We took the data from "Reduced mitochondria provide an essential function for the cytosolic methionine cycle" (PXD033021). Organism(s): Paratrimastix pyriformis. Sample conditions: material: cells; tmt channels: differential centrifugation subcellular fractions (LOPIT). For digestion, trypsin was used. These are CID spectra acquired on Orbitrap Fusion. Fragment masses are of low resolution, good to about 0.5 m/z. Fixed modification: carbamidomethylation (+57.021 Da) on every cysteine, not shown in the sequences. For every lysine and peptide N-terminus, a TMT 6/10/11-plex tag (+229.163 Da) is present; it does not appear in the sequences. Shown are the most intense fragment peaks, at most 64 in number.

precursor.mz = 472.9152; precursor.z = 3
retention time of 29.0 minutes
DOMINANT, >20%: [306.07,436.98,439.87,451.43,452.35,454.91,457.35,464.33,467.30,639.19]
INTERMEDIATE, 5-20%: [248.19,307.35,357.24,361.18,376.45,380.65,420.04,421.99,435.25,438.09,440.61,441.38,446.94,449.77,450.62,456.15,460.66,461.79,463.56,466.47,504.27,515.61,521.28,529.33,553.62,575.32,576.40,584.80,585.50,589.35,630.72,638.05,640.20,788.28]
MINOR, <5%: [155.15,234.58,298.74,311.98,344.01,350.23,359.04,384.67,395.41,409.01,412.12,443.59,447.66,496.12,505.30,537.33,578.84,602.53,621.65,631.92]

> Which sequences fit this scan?
EHGCEAQK [confident]

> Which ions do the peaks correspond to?
357.24 is b4++ | 376.45 is y1 | 421.99 is b5++ | 452.35 is y6-H2O++ | 457.35 is b6++ | 467.30 is p-H2O+++ | 496.12 is b2 | 504.27 is y2 | 505.30 is y2 isotope | 575.32 is y3

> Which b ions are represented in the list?
b2, b4, b5 and b6.

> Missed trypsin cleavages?
Count: 0.

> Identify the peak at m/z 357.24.
m/z: 357.24 | Ion: b4++ | Description: the first 4 residues (EHGC), charge 2+

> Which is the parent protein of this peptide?
Aminoacyl-histidine dipeptidase (PAPYR_8280, A0ABQ8UAY5), residues 44 to 51.